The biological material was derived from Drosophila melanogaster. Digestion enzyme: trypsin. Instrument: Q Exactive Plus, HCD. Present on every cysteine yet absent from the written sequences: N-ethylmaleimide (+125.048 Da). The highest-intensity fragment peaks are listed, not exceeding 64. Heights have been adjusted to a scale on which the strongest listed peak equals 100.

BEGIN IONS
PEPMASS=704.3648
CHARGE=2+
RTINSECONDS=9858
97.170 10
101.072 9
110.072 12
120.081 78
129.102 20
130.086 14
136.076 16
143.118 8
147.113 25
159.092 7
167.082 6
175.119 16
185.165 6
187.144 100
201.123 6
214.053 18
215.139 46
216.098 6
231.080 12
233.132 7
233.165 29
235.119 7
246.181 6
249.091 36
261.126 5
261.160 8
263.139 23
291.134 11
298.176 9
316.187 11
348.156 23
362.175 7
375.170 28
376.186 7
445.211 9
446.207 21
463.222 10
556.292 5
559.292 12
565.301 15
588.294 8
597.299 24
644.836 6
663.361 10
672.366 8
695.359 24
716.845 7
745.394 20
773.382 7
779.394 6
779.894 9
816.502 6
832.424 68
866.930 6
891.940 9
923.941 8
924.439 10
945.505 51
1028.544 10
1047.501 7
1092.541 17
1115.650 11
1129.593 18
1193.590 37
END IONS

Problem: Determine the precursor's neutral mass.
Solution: Neutral mass: 1406.715 Da; formula: (m/z − 1.00728) × 2.

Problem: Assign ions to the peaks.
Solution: 129.10 = y1-H2O, 130.09 = y1-NH3, 147.11 = y1, 187.14 = a2, 201.12 = IS internal, 215.14 = b2, 231.08 = TM(+15.99)-H2O internal, 233.13 = M(+15.99)I-CO internal, 249.09 = TM(+15.99) internal, 261.13 = M(+15.99)I internal, 298.18 = b3-H2O, 316.19 = b3, 348.16 = M(+15.99)IS internal, 362.18 = LTM(+15.99) internal, 375.17 = y2, 445.21 = b4-H2O, 446.21 = y3, 463.22 = b4, 559.29 = y4, 565.30 = y10-CH4SO^2, 588.29 = y10-H2O^2, 597.30 = y10^2, 644.84 = y11-H2O^2, 672.37 = prec-CH4SO^2, 695.36 = prec-H2O^2, 745.39 = y6, 832.42 = y7, 945.51 = y8, 1028.54 = y9-CH4SO, 1092.54 = y9, 1129.59 = y10-CH4SO, 1193.59 = y10

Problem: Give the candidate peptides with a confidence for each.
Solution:
1. TLTM(+15.99)ISSVLACK (99%)

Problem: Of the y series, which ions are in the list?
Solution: y1, y2, y3, y4, y6, y7, y8, y9 and y10.

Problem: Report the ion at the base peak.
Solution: At m/z 187.144: a2, corresponding to the first 2 residues (TL), charge 1+, minus CO.